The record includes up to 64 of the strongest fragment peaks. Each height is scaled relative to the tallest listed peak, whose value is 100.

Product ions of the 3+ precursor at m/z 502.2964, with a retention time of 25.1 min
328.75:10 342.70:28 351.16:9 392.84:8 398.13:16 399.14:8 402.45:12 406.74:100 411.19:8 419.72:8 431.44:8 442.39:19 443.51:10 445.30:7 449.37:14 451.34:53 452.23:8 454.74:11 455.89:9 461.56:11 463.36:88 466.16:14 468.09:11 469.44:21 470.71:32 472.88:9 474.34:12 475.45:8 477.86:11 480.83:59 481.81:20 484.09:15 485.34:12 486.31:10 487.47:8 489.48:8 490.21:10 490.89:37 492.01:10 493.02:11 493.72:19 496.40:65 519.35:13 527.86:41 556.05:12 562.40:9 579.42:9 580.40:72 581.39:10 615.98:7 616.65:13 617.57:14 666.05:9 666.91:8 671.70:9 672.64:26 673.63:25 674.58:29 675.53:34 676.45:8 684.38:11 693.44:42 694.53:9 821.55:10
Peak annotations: 406.74 [b4^2], 411.19 [y4^2], 442.39 [b1], 451.34 [y1], 452.23 [y1 iso1], 463.36 [b5^2], 496.40 [prec-H2O^3], 527.86 [b6^2], 580.40 [y2], 581.39 [y2 iso1], 684.38 [b3], 693.44 [y3], 694.53 [y3 iso1], 821.55 [y4]
Proposed peptides:
  [+304.2071]-HNQQLEK[+304.2071] (99%)
PTMs: a TMTpro tag on the N-terminus and a TMTpro tag on K7
Calculated mass: 1503.8655 Da
Matched intensity: 42%
Backbone bonds with an ion: 5 of 6
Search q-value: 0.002
Protein match: ERC protein 2 (ERC2, O15083)
Location: 770-776
Species: Homo sapiens

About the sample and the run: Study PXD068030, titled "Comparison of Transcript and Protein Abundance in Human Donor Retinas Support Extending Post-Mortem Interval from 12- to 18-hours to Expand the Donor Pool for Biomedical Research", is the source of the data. The sample comes from Homo sapiens. Sample details: material: retina (macular punch inferior to fovea); mixed in multiplex: post-mortem interval 12 h and 18 h, 7 donors; fraction: high pH fraction 22% acetonitrile. Proteins were proteolysed with trypsin. The spectra come from Orbitrap Eclipse, and fragmentation was by CID. Expect fragment mass errors of up to 0.5 m/z.